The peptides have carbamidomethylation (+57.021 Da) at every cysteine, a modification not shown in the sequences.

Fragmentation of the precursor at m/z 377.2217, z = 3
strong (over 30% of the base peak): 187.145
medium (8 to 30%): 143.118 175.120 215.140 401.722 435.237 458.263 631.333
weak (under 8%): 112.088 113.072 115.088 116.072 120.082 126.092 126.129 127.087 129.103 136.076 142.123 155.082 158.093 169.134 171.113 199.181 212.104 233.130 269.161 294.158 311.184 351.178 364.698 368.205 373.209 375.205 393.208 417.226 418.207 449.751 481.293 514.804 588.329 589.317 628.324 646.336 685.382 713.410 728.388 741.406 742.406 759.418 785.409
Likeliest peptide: TLLGPGRPYR - 99%
Elemental formula: C51H84N16O13
Theoretical neutral mass: 1128.6404 Da
Error: +2.6 ppm
From protein: L-dopachrome tautomerase (DCT, P40126)
Location: 196-205
Residues the ladder does not order: P5-R7, P8-Y9
Peak assignments:
  112.088 imm(R-NH3)
  127.087 int. GP-CO
  136.076 imm(Y)
  143.118 int. LG-CO
  155.082 int. GP
  158.093 y1-NH3
  171.113 int. LG
  175.120 y1
  187.145 a2
  212.104 int. GPG
  215.140 b2
  311.184 int. PGR
  364.698 y6-NH3^2+
  368.205 int. GPGR
  373.209 y6^2+
  393.208 y7-NH3^2+
  401.722 y7^2+
  417.226 y3-H2O
  418.207 y3-NH3
  435.237 y3
  449.751 y8-NH3^2+
  458.263 y8^2+
  514.804 y9^2+
  631.333 y5-NH3
  728.388 y6-NH3
  785.409 y7-NH3

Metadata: Taxon: Homo sapiens. Which fragmentation method? HCD.